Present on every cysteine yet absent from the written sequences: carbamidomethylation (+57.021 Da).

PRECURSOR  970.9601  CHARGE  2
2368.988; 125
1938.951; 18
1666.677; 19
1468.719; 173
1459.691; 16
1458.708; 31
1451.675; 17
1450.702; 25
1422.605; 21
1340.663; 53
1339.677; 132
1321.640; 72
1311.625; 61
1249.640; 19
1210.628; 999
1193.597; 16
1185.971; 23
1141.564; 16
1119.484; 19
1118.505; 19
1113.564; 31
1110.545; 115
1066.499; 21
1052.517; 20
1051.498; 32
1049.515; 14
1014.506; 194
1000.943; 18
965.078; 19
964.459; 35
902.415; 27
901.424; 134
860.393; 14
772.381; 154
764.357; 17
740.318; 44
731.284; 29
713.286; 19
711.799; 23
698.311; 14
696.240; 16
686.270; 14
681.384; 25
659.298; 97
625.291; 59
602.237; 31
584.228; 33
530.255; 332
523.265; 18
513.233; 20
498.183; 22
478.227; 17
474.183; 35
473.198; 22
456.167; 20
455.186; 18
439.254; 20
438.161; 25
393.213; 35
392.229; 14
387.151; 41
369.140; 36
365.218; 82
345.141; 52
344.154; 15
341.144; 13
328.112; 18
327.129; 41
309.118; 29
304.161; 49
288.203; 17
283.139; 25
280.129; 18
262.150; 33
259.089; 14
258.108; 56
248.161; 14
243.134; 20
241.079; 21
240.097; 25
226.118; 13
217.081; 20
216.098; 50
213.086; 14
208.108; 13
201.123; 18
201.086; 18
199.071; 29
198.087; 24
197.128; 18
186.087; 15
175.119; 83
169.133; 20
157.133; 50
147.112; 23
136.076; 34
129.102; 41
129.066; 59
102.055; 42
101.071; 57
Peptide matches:
- GAESQEEPVLELEPEER - very strong, 99%
Modified residues: none
Molecular formula: C81H129N21O34
Error: +2.4 ppm
Bonds covered: 13 of 16
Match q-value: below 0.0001
Protein: FH1/FH2 domain-containing protein 3 (Fhod3, Q76LL6)
Residues the ladder does not order: G1-A2, P8-V9, P14-E15
Interpreted peaks: 101.071 -> a2 | 102.055 -> Imm-E | 129.066 -> b2 | 169.133 -> internal PV-CO | 175.119 -> y1 | 197.128 -> internal PV | 198.087 -> internal SQ-H2O | 199.071 -> internal ES-H2O | 201.086 -> internal AE | 216.098 -> internal SQ | 217.081 -> internal ES | 240.097 -> b3-H2O | 243.134 -> internal LE | 258.108 -> b3 | 304.161 -> y2 | 327.129 -> b4-H2O | 345.141 -> b4 | 369.140 -> internal QEE-H2O | 387.151 -> internal QEE | 439.254 -> internal EPVL | 455.186 -> b5-H2O | 456.167 -> b5-NH3 | 473.198 -> b5 | 474.183 -> internal ESQE | 513.233 -> y4-NH3 | 530.255 -> y4 | 584.228 -> b6-H2O | 602.237 -> b6 | 659.298 -> y5 | 681.384 -> internal PVLELE | 731.284 -> b7 | 772.381 -> y6 | 901.424 -> y7 | 1014.506 -> y8 | 1193.597 -> y10-NH3 | 1210.628 -> y10 | 1339.677 -> y11 | 1450.702 -> y12-H2O | 1451.675 -> y12-NH3 | 1468.719 -> y12

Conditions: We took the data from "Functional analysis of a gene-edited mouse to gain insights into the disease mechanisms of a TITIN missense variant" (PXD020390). The specimen is from Mus musculus. Recorded for this sample: material: heart. Proteolytic enzyme: trypsin. The mass spectrometer was Q Exactive.